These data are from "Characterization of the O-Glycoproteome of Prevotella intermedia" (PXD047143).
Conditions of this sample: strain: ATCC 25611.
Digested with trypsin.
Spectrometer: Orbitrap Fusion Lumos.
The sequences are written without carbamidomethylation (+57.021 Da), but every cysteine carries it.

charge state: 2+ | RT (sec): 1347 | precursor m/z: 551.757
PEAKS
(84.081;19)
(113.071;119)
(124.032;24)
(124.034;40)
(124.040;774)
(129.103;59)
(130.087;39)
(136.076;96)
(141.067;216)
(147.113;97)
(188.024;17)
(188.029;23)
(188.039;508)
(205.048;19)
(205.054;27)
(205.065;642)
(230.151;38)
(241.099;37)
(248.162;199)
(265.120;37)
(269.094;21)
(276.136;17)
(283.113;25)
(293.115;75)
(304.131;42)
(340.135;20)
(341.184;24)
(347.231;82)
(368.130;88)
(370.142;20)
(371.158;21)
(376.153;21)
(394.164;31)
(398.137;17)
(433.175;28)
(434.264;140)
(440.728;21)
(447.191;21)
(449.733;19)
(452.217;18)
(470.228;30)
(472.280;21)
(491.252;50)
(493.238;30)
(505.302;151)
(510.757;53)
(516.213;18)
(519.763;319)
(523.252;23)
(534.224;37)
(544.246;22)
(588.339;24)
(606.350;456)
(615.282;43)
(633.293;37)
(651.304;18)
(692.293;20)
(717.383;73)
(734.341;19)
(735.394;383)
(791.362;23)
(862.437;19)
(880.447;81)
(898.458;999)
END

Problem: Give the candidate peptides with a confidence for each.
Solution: {"GM(ox)YETASVTK": "confident, 99%"}

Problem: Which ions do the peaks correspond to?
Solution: Imm-K-NH3 at 84.08, y(1)-H2O at 129.10, y(1)-NH3 at 130.09, Imm-Y at 136.08, b(2)-CH4SO at 141.07, y(1) at 147.11, b(2) at 205.07, y(2)-H2O at 230.15, y(2) at 248.16, int YE-CO at 265.12, int YE at 293.12, b(3)-CH4SO at 304.13, a(3) at 340.14, y(3) at 347.23, b(3) at 368.13, int YET-H2O at 376.15, int YET at 394.16, b(4)-CH4SO at 433.18, y(4) at 434.26, y(8)-H2O++ at 440.73, y(8)++ at 449.73, y(9)-CH4SO++ at 491.25, y(5) at 505.30, prec-CH4SO++ at 519.76, y(9)++ at 523.25, b(5)-CH4SO at 534.22, y(6)-H2O at 588.34, y(6) at 606.35, b(7)-CH4SO at 692.29, y(7)-H2O at 717.38, y(7) at 735.39, b(8)-CH4SO at 791.36, y(8)-H2O at 880.45, y(8) at 898.46